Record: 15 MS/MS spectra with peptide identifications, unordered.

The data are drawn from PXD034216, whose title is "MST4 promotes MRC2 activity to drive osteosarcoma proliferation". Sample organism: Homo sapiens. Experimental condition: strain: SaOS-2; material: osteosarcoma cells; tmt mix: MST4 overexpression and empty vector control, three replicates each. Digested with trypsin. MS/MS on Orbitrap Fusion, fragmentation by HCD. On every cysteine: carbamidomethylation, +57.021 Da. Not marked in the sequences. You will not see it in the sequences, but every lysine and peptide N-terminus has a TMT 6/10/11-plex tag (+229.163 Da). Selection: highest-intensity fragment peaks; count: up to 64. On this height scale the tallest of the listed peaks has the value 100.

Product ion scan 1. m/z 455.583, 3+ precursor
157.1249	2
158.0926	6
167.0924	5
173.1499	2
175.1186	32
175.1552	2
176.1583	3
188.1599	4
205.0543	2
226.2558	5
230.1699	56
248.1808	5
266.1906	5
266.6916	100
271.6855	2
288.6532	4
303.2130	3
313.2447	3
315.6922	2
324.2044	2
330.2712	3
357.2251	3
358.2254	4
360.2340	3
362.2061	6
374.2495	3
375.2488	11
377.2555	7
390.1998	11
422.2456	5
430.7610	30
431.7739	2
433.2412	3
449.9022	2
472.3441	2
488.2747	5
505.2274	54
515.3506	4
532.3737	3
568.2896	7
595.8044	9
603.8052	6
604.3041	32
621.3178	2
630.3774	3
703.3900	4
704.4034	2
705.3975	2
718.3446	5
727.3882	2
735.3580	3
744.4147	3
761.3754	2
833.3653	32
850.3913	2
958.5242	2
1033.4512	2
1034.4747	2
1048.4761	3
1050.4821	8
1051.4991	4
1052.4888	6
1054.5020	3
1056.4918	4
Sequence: CDVNDKR
Certainty: 99%
Intensity explained: 65% | Protein's organism: Homo sapiens
Peak assignments:
- 266.69: y2^2+
- 230.17: cleaved tag
- 505.23: b2
- 833.37: b5
- 175.12: y1
- 430.76: y5^2+
- 390.20: b1
- 158.09: y1-NH3
- 362.21: a1
- 422.25: y5-NH3^2+
- 488.27: y6^2+
- 718.34: b4
- 515.35: y2-NH3
- 532.37: y2
- 744.41: y4-NH3
- 630.38: y3-NH3
- 449.90: precursor-NH3^3+
- 324.20: y3^2+
- 958.52: y6-NH3
- 315.69: y3-NH3^2+

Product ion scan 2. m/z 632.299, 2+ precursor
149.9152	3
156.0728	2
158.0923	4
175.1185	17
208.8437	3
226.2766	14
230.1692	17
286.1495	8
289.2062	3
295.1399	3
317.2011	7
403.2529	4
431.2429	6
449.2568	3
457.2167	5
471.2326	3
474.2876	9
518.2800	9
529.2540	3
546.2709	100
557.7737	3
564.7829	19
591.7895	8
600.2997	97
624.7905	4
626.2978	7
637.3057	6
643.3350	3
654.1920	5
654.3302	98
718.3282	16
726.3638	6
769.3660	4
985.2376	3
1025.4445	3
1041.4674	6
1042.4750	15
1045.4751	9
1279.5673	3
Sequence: SNDPM[Oxidation]NQGR
Certainty: 98%
Intensity explained: 73% | Protein's organism: Homo sapiens
Peak assignments:
- 546.27: b3
- 654.33: y6-CH4SO
- 600.30: precursor-CH4SO^2+
- 230.17: cleaved tag
- 175.12: y1
- 718.33: y6
- 518.28: a3
- 626.30: b4-NH3
- 317.20: b1
- 726.36: b5-CH4SO
- 431.24: b2
- 457.22: y4-NH3
- 158.09: y1-NH3
- 403.25: a2
- 289.21: a1

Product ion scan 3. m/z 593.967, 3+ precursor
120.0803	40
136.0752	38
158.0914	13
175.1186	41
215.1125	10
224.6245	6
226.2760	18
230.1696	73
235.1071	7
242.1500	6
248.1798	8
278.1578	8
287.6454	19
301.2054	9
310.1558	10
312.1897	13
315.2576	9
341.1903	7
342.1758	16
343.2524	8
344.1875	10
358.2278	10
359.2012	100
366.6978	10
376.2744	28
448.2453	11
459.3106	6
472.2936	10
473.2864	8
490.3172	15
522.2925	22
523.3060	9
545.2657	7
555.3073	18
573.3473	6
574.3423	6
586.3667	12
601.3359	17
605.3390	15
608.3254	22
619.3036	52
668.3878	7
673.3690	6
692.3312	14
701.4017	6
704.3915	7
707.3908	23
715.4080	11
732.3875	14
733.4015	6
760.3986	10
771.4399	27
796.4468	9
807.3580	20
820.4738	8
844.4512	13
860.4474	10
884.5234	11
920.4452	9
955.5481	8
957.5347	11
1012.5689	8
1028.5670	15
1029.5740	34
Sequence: AM[Oxidation]GNLQIDFADPSR
Certainty: 99%
Intensity explained: 46% | Protein's organism: Homo sapiens
Peak assignments:
- 359.20: y3
- 230.17: cleaved tag
- 619.30: b4
- 175.12: y1
- 120.08: immonium F
- 807.36: y7
- 555.31: b4-CH4SO
- 342.18: y3-NH3
- 732.39: b5
- 692.33: y6
- 158.09: y1-NH3
- 448.25: b2
- 860.45: b6
- 796.45: b6-CH4SO
- 301.21: b1
- 920.45: y8
- 545.27: y5
- 704.39: a5
- 668.39: b5-CH4SO
- 341.19: y3-H2O

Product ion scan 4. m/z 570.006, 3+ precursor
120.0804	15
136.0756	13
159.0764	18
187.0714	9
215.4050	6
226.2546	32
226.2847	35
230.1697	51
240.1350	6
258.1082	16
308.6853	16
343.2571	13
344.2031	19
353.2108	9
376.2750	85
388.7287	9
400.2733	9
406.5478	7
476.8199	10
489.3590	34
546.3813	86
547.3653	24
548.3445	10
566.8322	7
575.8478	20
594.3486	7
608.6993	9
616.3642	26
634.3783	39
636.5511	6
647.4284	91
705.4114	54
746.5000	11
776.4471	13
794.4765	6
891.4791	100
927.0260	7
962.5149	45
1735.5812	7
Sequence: IGFSAADAVTGLK
Certainty: 99%
Intensity explained: 73% | Protein's organism: Homo sapiens
Peak assignments:
- 891.48: b7
- 647.43: y4
- 546.38: y3
- 376.28: y1
- 705.41: b5
- 230.17: cleaved tag
- 962.51: b8
- 634.38: b4
- 489.36: y2
- 616.36: b4-H2O
- 159.08: internal SA
- 258.11: internal AAD
- 120.08: immonium F
- 776.45: b6
- 343.26: b1
- 746.50: y5
- 187.07: internal AD
- 400.27: b2

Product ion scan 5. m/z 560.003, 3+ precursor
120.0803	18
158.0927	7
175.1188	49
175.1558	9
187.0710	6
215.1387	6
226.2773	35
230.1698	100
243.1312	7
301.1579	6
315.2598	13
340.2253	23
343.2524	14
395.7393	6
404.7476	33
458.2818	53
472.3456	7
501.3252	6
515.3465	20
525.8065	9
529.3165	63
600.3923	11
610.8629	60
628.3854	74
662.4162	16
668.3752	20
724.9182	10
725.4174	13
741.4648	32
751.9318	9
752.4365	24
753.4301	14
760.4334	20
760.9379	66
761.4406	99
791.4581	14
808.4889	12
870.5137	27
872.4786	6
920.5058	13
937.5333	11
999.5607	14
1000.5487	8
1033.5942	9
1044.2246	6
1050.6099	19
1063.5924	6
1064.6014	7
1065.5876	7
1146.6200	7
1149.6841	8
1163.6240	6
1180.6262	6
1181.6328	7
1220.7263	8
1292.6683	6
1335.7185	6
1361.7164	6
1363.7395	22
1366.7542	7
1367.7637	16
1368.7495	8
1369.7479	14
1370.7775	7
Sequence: LDAVLEEFKR
Certainty: 99%
Intensity explained: 65% | Protein's organism: Homo sapiens
Peak assignments:
- 230.17: cleaved tag
- 628.39: b4
- 529.32: b3
- 610.86: y8^2+
- 458.28: b2
- 175.12: y1
- 404.75: y4^2+
- 741.46: b5
- 870.51: b6
- 752.44: b9^2+
- 340.23: y3^2+
- 668.38: y9^2+
- 515.35: y2-NH3
- 1050.61: y6
- 120.08: immonium F
- 662.42: y3-NH3
- 791.46: y4-NH3
- 343.25: b1
- 999.56: b7
- 920.51: y5-NH3
- 315.26: a1
- 808.49: y4
- 937.53: y5
- 600.39: a4
- 525.81: y6^2+
- 1033.59: y6-NH3
- 1149.68: y7
- 1220.73: y8
- 243.13: internal LE
- 158.09: y1-NH3
- 1146.62: b8
- 215.14: internal LE-CO
- 187.07: internal DA
- 395.74: y4-H2O^2+
- 501.33: a3

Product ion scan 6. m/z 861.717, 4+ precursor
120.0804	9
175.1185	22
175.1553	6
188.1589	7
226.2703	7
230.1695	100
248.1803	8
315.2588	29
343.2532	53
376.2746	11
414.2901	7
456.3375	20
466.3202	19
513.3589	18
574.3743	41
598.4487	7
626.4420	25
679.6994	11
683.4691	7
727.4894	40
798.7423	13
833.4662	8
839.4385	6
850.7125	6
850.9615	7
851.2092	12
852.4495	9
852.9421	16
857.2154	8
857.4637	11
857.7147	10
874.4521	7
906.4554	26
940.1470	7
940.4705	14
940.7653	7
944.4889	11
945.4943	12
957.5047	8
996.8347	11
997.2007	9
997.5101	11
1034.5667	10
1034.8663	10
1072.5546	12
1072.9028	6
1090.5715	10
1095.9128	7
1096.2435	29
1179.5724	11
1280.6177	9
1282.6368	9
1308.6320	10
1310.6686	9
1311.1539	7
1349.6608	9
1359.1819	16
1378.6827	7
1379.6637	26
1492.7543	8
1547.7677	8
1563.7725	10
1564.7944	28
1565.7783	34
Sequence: LLGLTPPEGGAGDRSEEEASSTEKPTK
Certainty: 90%
Intensity explained: 50% | Protein's organism: Homo sapiens
Peak assignments:
- 230.17: cleaved tag
- 343.25: b1
- 574.37: y3
- 727.49: b5
- 315.26: a1
- 906.46: y22^3+
- 626.44: b4
- 456.34: b2
- 466.32: y4^2+
- 513.36: b3
- 1359.18: y22^2+
- 798.74: y19^3+
- 679.70: y14^3+
- 376.27: y1
- 857.46: precursor-NH3^4+
- 996.83: y25^3+
- 857.71: precursor-NH3^4+ iso1
- 857.22: precursor-H2O^4+
- 957.50: b24^3+
- 598.45: a4
- 940.15: y23^3+

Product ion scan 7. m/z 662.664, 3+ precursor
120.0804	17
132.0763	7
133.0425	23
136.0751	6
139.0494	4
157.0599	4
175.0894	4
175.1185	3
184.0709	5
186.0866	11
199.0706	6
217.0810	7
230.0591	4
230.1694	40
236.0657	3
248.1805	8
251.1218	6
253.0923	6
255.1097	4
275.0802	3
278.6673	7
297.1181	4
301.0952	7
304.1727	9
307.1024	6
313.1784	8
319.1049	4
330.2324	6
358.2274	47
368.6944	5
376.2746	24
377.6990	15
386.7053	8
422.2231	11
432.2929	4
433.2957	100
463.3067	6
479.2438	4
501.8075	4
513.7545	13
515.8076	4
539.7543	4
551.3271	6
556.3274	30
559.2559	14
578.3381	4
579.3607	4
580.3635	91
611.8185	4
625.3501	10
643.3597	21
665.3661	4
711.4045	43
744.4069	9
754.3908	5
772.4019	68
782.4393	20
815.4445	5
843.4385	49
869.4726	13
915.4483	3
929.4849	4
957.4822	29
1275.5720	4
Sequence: QPTSEANCSAMFGK
Certainty: 99%
Intensity explained: 77% | Protein's organism: Homo sapiens
Peak assignments:
- 433.30: y2
- 580.36: y3
- 772.40: b5
- 843.44: b6
- 358.23: b1
- 711.40: y4
- 230.17: cleaved tag
- 556.33: b3
- 957.48: b7
- 376.27: y1
- 133.04: immonium C(cam)
- 643.36: b4
- 782.44: y5
- 120.08: immonium F
- 869.47: y6
- 186.09: internal AN
- 625.35: b4-H2O
- 744.41: a5
- 301.10: internal CSA-H2O
- 217.08: internal SE
- 199.07: internal SE-H2O
- 330.23: a1
- 754.39: b5-H2O
- 815.44: a6
- 319.10: internal CSA
- 1275.57: b10
- 929.48: a7
- 275.08: internal NC

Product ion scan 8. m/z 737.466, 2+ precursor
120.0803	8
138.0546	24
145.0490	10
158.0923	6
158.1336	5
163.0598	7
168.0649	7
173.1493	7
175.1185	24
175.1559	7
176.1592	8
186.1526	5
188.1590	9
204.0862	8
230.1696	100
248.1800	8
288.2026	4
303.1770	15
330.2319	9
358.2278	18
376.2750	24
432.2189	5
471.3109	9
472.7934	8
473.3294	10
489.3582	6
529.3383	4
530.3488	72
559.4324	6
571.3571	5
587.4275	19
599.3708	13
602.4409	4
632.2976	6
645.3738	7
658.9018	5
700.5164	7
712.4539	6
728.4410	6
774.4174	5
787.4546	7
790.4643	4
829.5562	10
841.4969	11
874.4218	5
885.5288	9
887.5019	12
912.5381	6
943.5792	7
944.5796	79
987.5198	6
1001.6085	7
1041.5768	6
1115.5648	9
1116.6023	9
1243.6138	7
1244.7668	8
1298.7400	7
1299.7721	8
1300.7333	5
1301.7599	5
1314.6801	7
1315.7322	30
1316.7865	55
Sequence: KLEDGPK
Certainty: 99%
Intensity explained: 44%
Peak assignments:
- 230.17: cleaved tag
- 944.58: b4
- 530.35: y3
- 376.28: y1
- 587.43: b1
- 887.50: y6
- 829.56: b3
- 473.33: y2
- 472.79: b4^2+
- 645.37: y4
- 700.52: b2
- 1001.61: b5
- 559.43: a1
- 774.42: y5

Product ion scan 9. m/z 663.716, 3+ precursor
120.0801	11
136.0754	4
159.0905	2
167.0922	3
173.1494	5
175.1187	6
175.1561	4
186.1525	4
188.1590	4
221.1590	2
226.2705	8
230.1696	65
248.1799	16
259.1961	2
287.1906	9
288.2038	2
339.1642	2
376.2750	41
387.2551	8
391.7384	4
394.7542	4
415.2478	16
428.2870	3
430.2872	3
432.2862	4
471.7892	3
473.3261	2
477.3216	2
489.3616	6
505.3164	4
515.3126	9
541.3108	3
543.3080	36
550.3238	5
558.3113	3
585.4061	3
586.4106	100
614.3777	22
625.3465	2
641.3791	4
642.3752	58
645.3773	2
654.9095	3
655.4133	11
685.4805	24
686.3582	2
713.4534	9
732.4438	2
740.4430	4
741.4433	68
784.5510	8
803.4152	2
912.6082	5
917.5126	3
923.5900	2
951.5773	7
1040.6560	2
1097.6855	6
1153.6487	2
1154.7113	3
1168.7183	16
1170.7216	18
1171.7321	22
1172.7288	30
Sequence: KSNPGWENLEK
Certainty: 90%
Intensity explained: 16% | Protein's organism: Homo sapiens
Peak assignments:
- 230.17: cleaved tag
- 376.28: y1
- 505.32: y2
- 394.75: b3^2+
- 471.79: b5^2+
- 159.09: immonium W
- 732.44: y4

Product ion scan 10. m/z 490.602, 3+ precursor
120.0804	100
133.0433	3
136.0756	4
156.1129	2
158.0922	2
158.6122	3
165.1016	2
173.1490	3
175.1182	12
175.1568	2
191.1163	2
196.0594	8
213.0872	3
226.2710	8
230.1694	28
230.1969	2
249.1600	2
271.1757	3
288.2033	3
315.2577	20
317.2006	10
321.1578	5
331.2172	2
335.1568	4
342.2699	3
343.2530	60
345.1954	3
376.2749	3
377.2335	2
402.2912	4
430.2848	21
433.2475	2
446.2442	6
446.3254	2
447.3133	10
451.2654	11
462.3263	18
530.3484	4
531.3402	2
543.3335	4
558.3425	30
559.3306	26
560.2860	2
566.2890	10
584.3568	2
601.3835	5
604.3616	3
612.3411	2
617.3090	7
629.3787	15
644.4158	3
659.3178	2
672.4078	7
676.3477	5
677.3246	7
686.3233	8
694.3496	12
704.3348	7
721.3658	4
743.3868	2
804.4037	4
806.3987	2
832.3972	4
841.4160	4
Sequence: SLQAFQDYIR
Certainty: 99%
Intensity explained: 51% | Protein's organism: Homo sapiens
Peak assignments:
- 120.08: immonium F
- 558.34: b3
- 230.17: cleaved tag
- 430.28: b2
- 629.38: b4
- 175.12: y1
- 694.35: y5
- 451.27: y3
- 317.20: b1
- 566.29: y4
- 677.32: y5-NH3
- 601.38: a4
- 530.35: a3
- 136.08: immonium Y
- 402.29: a2
- 841.42: y6
- 288.20: y2
- 271.18: y2-NH3
- 158.09: y1-NH3

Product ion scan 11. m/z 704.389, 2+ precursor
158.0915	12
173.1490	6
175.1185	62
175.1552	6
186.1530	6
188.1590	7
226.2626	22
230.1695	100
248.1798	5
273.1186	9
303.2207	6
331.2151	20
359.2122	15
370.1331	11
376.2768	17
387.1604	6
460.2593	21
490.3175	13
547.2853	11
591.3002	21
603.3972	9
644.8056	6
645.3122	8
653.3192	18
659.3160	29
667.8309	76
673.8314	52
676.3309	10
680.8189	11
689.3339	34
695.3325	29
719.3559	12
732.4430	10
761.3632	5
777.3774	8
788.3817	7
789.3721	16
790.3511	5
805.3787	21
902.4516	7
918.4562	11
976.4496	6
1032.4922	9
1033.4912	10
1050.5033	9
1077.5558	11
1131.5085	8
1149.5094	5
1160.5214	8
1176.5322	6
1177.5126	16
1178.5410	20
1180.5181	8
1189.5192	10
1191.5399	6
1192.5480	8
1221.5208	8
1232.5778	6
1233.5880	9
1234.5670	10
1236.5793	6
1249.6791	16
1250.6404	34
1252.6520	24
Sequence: TSEEELNK
Certainty: 90%
Intensity explained: 26% | Protein's organism: Homo sapiens
Peak assignments:
- 230.17: cleaved tag
- 805.38: b5
- 331.22: b1
- 376.28: y1
- 490.32: y2
- 547.29: b3
- 1077.56: y7
- 918.46: b6
- 676.33: b4
- 732.44: y4
- 1033.49: b7 iso1
- 1032.49: b7
- 603.40: y3
- 777.38: a5
- 303.22: a1

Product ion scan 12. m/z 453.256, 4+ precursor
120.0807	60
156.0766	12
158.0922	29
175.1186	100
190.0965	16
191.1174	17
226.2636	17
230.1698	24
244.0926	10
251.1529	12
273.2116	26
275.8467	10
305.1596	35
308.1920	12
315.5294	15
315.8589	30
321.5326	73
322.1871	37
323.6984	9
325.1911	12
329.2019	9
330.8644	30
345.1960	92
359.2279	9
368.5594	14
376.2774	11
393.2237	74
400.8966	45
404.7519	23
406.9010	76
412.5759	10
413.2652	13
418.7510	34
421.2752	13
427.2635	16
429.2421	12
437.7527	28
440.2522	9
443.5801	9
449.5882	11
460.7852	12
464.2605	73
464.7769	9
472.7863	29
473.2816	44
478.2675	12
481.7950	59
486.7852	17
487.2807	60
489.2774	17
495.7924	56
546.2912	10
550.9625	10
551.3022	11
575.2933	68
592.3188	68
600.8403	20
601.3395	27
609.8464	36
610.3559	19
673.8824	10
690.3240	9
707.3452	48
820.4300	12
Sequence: DRRPVHLDQAAFR
Certainty: 99%
Intensity explained: 65% | Protein's organism: Homo sapiens
Peak assignments:
- 175.12: y1
- 345.20: b1
- 406.90: b8^3+
- 393.22: y3
- 464.26: y4
- 575.29: y5-NH3
- 592.32: y5
- 120.08: immonium F
- 487.28: b6-NH3^2+
- 495.79: b6^2+
- 707.35: y6
- 322.19: y2
- 609.85: b8^2+
- 305.16: y2-NH3
- 418.75: b5-NH3^2+
- 330.86: b6^3+
- 158.09: y1-NH3
- 601.34: b8-NH3^2+
- 230.17: cleaved tag
- 600.84: b8-H2O^2+
- 486.79: b6-H2O^2+
- 489.28: y12^3+
- 427.26: b5^2+
- 368.56: b7^3+
- 820.43: y7
- 251.15: b2^2+
- 449.59: b9^3+
- 673.88: b9^2+
- 244.09: internal DQ
- 329.20: b3^2+
- 690.32: y6-NH3

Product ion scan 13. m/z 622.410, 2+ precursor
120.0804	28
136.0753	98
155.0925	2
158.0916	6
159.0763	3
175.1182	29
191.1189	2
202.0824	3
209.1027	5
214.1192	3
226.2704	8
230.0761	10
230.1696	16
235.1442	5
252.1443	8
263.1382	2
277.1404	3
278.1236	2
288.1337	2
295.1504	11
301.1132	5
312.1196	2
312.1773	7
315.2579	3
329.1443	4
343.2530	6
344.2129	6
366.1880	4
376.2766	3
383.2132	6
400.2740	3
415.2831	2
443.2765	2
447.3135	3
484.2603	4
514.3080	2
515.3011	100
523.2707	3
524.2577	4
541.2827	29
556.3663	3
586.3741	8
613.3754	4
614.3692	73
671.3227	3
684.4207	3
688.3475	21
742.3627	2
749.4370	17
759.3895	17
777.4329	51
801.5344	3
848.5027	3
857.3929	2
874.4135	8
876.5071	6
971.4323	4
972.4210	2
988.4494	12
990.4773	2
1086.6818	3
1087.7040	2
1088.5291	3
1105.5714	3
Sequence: NVLQLAK
Certainty: 90%
Intensity explained: 6% | Protein's organism: Homo sapiens
Peak assignments:
- 230.17: cleaved tag
- 344.21: b1
- 801.53: y5
- 556.37: b3
- 447.31: y2
- 376.28: y1
- 684.42: b4
- 415.28: a2
- 443.28: b2

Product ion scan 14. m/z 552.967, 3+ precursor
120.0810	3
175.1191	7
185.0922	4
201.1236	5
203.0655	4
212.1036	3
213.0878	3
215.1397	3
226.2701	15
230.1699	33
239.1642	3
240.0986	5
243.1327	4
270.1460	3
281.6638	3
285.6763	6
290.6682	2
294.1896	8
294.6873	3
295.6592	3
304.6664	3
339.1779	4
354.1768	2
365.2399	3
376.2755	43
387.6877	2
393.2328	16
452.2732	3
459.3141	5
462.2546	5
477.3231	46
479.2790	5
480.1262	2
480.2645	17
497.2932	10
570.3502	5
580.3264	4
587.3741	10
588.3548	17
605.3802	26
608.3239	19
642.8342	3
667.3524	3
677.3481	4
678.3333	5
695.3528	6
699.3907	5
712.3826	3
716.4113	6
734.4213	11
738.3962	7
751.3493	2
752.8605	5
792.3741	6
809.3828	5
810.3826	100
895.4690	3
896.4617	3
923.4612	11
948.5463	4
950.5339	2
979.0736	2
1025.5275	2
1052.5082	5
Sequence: YSQSDLEQTK
Certainty: 99%
Intensity explained: 75% | Protein's organism: Homo sapiens
Peak assignments:
- 810.38: b5
- 477.32: y2
- 376.28: y1
- 230.17: cleaved tag
- 605.38: y3
- 608.32: b3
- 588.35: y3-NH3
- 480.26: b2
- 393.23: b1
- 734.42: y4
- 923.46: b6
- 587.37: y3-H2O
- 294.19: y3-H2O^2+
- 695.35: b4
- 792.37: b5-H2O
- 716.41: y4-H2O
- 1052.51: b7
- 462.25: b2-H2O
- 678.33: b4-NH3
- 459.31: y2-H2O
- 677.35: b4-H2O
- 580.33: a3
- 243.13: internal LE
- 203.07: internal SD
- 365.24: a1
- 239.16: y2^2+
- 215.14: internal LE-CO
- 452.27: a2
- 895.47: a6

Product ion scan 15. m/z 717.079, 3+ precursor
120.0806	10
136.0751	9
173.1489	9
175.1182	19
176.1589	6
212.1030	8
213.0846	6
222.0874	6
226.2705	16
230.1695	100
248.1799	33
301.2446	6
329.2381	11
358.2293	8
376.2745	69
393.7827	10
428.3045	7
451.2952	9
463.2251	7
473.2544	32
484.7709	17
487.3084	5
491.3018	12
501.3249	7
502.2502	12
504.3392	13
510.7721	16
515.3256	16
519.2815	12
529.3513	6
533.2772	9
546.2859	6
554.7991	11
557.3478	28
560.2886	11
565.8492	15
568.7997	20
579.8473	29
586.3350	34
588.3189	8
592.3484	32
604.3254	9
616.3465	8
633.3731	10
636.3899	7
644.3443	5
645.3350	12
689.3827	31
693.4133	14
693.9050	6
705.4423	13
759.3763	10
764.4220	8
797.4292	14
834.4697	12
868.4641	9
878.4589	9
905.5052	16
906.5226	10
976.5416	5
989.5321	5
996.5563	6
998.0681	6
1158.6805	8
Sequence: KNISQELNMEQK
Certainty: 99%
Intensity explained: 33% | Protein's organism: Homo sapiens
Peak assignments:
- 230.17: cleaved tag
- 376.27: y1
- 579.85: b6^2+
- 515.33: b5^2+
- 693.41: b8^2+
- 504.34: y2
- 633.37: y3
- 878.46: y5
- 451.30: b4^2+
- 764.42: y4
- 616.35: y3-NH3
- 1158.68: b6
- 636.39: b7^2+
- 487.31: y2-NH3